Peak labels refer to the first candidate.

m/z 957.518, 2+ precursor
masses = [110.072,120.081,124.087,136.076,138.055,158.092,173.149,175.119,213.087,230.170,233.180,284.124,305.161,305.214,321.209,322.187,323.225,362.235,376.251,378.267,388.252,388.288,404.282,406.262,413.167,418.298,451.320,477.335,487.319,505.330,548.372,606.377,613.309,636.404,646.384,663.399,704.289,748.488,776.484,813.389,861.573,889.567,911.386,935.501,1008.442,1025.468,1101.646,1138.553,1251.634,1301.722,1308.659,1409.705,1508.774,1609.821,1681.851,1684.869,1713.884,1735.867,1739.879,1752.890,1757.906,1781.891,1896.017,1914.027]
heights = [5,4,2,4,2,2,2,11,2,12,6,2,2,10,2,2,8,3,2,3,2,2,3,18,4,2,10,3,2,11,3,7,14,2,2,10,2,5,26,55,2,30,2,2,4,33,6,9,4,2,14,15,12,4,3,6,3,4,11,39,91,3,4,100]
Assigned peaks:
m/z 175.119: y1
m/z 322.187: y2
m/z 613.309: y4
m/z 813.389: y6
m/z 1025.468: y8
m/z 1138.553: y9
m/z 1251.634: y10
m/z 1308.659: y11
m/z 1409.705: y12
m/z 1508.774: y13
m/z 406.262: b1
m/z 505.330: b2
m/z 606.377: b3
m/z 663.399: b4
m/z 776.484: b5
m/z 889.567: b6
m/z 1101.646: b8
m/z 1301.722: b10
m/z 158.092: y1-NH3
m/z 305.161: y2-NH3
m/z 911.386: y7-NH3
m/z 1008.442: y8-NH3
m/z 487.319: b2-H2O
m/z 378.267: a1
m/z 477.335: a2
m/z 748.488: a5
m/z 861.573: a6
m/z 1914.027: precursor
m/z 213.087: int. PD
m/z 284.124: int. PDA
m/z 413.167: int. PDAE
m/z 704.289: int. PDAEYQ
m/z 120.081: imm(F)
m/z 136.076: imm(Y)
m/z 305.214: whole tag
Peptide call: [+304.2071]-TVTGLIPDAEYQFR
P(correct): 0.99
Formula: C81[13C]7H137N19[15N]2O26
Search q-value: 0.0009
Protein: Titin (TTN, A0A9F5I8Y1)
Taxon: Python bivittatus

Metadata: The biological source of the sample is Python bivittatus. Recorded for this sample: material: heart ventricle tissue; mixed: pooled feeding timepoints (TMT multiplex). Digestion: trypsin. Which instrument? Q Exactive HF-X. Peaks come from MaxQuant's processed lists, in which most multiply charged fragments are given as 1+.